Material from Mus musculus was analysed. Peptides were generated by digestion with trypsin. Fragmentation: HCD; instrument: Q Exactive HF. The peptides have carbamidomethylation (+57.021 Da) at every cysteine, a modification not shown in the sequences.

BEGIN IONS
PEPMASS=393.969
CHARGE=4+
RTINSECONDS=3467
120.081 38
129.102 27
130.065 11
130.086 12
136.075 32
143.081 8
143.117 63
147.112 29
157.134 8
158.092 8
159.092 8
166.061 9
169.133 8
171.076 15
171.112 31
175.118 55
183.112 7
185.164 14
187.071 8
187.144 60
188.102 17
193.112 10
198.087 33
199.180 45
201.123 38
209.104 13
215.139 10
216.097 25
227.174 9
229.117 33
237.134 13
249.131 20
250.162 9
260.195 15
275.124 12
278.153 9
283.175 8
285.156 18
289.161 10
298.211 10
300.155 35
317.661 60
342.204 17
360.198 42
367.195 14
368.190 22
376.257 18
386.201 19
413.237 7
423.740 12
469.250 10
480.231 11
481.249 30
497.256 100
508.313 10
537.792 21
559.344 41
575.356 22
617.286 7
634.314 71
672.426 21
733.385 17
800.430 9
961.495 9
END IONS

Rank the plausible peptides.
AVNTILDLVHHANR (secure)

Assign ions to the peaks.
143.117: a2+; 158.092: y1-NH3+; 171.112: b2+; 175.118: y1+; 187.144: internal-TI-CO; 188.102: internal-NT-CO; 198.087: internal-NT-H2O; 199.180: internal-IL-CO; 201.123: internal-LD-CO; 209.104: internal-HA; 215.139: internal-TI; 216.097: internal-NT; 227.174: internal-IL; 229.117: internal-LD; 237.134: internal-VH; 249.131: y4++; 275.124: internal-HH; 285.156: b3+; 289.161: y2+; 317.661: y5++; 342.204: internal-ILD; 360.198: y3+; 367.195: y6++; 368.190: b4-H2O+; 386.201: b4+; 423.740: y7++; 480.231: y4-NH3+; 481.249: y8++; 497.256: y4+; 537.792: y9++; 617.286: y5-NH3+; 634.314: y5+; 733.385: y6+; 961.495: y8+

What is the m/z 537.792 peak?
Ion: y9++. m/z: 537.792. Corresponds to the last 9 residues (LDLVHHANR), charge 2+.

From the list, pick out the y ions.
y1, y2, y3, y4, y5, y6, y7, y8 and y9.

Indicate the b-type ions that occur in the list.
b2, b3 and b4.

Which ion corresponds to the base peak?
What appears at m/z 497.256 is y4+, namely the last 4 residues (HANR), charge 1+.